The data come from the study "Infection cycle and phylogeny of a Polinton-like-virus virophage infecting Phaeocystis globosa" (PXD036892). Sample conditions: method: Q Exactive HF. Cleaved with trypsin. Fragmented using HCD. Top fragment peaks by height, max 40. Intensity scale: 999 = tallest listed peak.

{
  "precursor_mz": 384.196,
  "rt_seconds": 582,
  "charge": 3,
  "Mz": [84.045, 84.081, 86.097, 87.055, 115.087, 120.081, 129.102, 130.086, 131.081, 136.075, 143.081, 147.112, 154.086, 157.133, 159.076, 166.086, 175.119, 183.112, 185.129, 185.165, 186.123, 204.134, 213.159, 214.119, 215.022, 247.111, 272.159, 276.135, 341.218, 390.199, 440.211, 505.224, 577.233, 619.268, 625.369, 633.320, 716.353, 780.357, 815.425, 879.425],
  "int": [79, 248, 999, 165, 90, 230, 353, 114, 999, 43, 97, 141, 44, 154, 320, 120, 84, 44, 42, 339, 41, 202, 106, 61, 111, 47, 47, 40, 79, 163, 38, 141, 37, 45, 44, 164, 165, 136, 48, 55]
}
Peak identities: y1 147.11; y2 204.13; y4 390.20; y5 505.22; y6 633.32; y7 780.36; y8 879.43; y8^2+ 440.21; b2 159.08; b3 272.16; y1-H2O 129.10; y1-NH3 130.09; y2-H2O 186.12; y7-CH4SO 716.35; y8-CH4SO 815.43; a2 131.08; internal-AI-CO 157.13; internal-AI 185.13; internal-IV-CO 185.17; internal-IV 213.16; internal-VM[+15.9949] 247.11; imm E-H2O 84.05; imm K-NH3 84.08; imm L/I 86.10
Peptide: SAIVM[+15.9949]KDGEGK (near certain)
Chemical formula: C47H83N13O18S
Backbone bonds with an ion: 8 of 10